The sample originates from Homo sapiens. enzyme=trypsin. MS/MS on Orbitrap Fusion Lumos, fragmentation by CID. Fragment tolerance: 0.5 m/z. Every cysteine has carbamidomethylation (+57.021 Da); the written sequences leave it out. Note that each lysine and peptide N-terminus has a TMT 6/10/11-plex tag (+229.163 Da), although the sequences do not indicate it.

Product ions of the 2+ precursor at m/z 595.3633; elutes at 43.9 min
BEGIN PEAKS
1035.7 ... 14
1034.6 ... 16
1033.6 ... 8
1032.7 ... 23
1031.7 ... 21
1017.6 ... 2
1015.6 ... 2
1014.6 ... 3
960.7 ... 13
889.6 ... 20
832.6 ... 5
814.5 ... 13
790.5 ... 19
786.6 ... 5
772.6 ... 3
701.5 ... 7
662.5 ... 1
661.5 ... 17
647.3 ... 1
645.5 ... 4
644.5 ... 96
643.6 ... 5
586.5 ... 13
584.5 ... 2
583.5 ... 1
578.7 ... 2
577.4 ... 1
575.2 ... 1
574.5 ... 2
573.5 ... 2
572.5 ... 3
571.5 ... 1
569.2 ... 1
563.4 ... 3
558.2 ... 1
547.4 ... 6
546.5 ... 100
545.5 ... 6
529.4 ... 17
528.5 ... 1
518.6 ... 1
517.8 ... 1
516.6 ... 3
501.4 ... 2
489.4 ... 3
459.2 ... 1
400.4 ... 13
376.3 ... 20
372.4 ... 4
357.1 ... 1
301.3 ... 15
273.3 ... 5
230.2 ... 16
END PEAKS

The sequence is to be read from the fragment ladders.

The precursor's neutral mass is 1188.712 Da, given m/z 595.3633 and charge 2+.

Reading the y ions from the C-terminus, with water plus a proton (19.018) as the start:
y1 376.3: +357.3 = K(+229.16)
y2 489.4: +113.1 = L/I
y3 546.5: +57.1 = G
y4 661.5: +115.0 = D
y5 790.5: +129.0 = E
y6 889.6: +99.1 = V
Step from the final y ion to the whole peptide (MH+): 300.1 = A with the terminal +229.16

b series, reading in from the N-terminus, initial value a proton (1.007):
b1 301.3: +300.3 = A with the terminal +229.16
b2 400.4: +99.1 = V
b3 529.4: +129.0 = E
b4 644.5: +115.1 = D
b5 701.5: +57.0 = G
b6 814.5: +113.0 = L/I
Beyond the last b ion, up to the whole peptide (MH+, less water): 357.2 = K(+229.16)

The matched sequence, AVEDGIK, has a theoretical mass of 1188.712 Da. Note that the steps do not separate L from I.

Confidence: confident
Identified fragments:
546.5  y(3)
644.5  b(4)
376.3  y(1)
889.6  y(6)
790.5  y(5)
529.4  b(3)
661.5  y(4)
301.3  b(1)
586.5  parent-18^2
814.5  b(6)
400.4  b(2)
701.5  b(5)
547.4  y(3) iso1
273.3  a(1)
786.6  a(6)
643.6  y(4)-18
645.5  b(4) iso1
372.4  a(2)
772.6  y(5)-18
489.4  y(2)
501.4  a(3)
662.5  y(4) iso1